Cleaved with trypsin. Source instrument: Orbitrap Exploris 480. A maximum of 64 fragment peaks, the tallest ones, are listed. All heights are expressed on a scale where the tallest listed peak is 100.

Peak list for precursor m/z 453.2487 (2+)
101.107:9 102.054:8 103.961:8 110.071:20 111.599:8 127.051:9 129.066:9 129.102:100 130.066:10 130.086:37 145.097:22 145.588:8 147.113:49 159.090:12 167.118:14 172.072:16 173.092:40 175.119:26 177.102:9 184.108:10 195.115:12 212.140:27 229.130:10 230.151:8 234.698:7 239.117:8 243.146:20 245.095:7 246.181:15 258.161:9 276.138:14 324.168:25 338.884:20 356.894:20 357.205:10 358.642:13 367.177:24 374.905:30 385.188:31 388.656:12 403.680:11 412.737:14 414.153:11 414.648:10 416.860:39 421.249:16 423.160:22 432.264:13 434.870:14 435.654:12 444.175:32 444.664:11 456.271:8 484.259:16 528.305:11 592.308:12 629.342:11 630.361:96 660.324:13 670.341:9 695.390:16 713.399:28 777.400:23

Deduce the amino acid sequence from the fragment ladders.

The precursor at m/z 453.2487, charge 2+, has a neutral mass of 904.483 Da.

y-ion series, C-terminus onward, starting at 19.018 (water plus a proton):
y1 147.113: +128.095 = K
y2 246.181: +99.068 = V
y3 432.264: +186.083 = W
y5 630.361: +198.097 = a gap, perhaps P + T
y6 777.400: +147.039 = M(+15.99)
Step from the last y ion to MH+: 128.09 = K

b series, N-terminal residue first, counted from a proton (1.007):
b2 276.138: +275.131 = a gap, perhaps F + Q, or K + M(+15.99)
b(n) 660.324: +384.186 = a gap, not read here
Last b ion to whole peptide (MH+, less water): 227.16 = a gap, perhaps A + R, or K + V

Partial sequence: KM(+15.99)[198.097 Da]WVK.

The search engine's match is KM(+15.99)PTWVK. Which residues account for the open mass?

198.097 = PT (calculated 198.100)
Its calculated mass is 904.484 Da, and the precursor gives 904.483.

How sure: high, 99%
Assignments:
ion	m/z
a1+	101.107
y1-H2O+	129.102
y1-NH3+	130.086
y1+	147.113
imm(W)	159.090
b2-CH4SO+	212.140
y2+	246.181
b2+	276.138
int PTW-H2O	367.177
int PTW	385.188
prec-CH4SO++	421.249
y3+	432.264
int PTWV	484.259
y5+	630.361
b5+	660.324
b6-CH4SO+	695.390
y6-CH4SO+	713.399
y6+	777.400